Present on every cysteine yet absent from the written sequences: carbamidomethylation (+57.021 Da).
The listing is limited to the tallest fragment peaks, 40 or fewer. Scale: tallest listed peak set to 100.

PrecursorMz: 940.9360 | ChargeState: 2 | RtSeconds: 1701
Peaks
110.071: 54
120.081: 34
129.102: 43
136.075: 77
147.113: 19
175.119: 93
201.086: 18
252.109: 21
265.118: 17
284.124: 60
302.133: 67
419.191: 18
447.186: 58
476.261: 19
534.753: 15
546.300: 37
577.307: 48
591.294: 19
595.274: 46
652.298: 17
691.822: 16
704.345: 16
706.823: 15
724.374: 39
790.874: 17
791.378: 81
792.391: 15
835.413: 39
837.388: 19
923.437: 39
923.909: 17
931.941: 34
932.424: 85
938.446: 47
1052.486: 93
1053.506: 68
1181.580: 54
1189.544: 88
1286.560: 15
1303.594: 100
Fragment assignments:
mz,ion
110.071,immonium H
120.081,immonium F
136.075,immonium Y
175.119,y1
201.086,b2
252.109,internal NH
265.118,internal TY
284.124,b3-H2O
302.133,b3
447.186,b4-H2O
595.274,y9 2+
652.298,y10 2+
704.345,y5
791.378,y6
932.424,p-NH3 2+
938.446,y7
1052.486,y8
1189.544,y9
1286.560,y10-NH3
1303.594,y10
Proposed sequence: EATYINHNFSQQCLR
Confidence: confident
Could also be: none close
PTMs: only the fixed ones | Chemical formula: C80H121N25O26S | Calculated monoisotopic mass: 1879.8635 Da | Source protein: Eukaryotic translation initiation factor 3 subunit D (EIF3D, O15371) | Precursor neutral mass: 1879.857 Da | Order not fixed by the main ion series: E1-A2, Y4-I5, Q11-L14

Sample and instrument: organism=Homo sapiens. The sample: run type: fraction series; strain: MHCC97H; material: cells; health: hepatocellular carcinoma; method: Q Exactive, data-dependent LC-MS/MS. Fragmentation = HCD.